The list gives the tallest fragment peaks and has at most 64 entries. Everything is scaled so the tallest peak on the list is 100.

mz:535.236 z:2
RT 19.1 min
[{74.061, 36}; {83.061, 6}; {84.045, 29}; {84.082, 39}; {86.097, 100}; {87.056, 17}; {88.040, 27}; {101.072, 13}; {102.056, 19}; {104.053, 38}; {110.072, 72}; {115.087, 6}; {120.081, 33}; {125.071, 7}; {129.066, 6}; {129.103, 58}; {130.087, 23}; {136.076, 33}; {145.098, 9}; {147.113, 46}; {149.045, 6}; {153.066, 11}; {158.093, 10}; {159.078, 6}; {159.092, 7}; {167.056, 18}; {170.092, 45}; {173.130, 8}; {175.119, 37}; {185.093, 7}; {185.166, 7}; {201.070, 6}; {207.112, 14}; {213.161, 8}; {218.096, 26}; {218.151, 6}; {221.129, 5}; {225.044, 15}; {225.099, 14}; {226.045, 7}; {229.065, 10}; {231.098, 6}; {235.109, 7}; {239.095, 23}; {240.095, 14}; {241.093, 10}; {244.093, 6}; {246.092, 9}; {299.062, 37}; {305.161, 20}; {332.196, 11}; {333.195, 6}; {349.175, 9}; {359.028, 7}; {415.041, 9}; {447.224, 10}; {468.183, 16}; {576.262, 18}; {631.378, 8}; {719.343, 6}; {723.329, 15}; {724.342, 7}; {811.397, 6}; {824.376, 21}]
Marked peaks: 147.113 y1+ +K; 218.151 y2+ +A; 332.196 y3+ +N; 447.224 y4+ +D; 576.262 y5+ +E; 723.329 y6+ +F; 824.376 y7+ +T; 246.092 b2+ +NM; 129.103 y1-H2O+; 130.087 y1-NH3+; 229.065 b2-NH3+; 87.056 a1+; 218.096 a2+; 74.061 imm. T; 84.045 imm. E-H2O; 84.082 imm. K-NH3; 88.040 imm. D; 102.056 imm. E; 104.053 imm. M; 120.081 imm. F
Possible peptides: {"NMTFEDNAK": 0.99}
PTMs: none
Molecular formula: C44H68N12O17S
Calculated monoisotopic mass: 1068.4546 Da
Explained intensity: 42%
Backbone bonds with an ion: 7 of 8

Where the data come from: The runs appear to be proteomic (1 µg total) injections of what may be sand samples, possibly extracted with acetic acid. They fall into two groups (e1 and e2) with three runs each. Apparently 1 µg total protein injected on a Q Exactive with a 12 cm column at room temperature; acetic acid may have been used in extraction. Proteins were subjected to digestion with trypsin. Tandem mass spectra were obtained by HCD.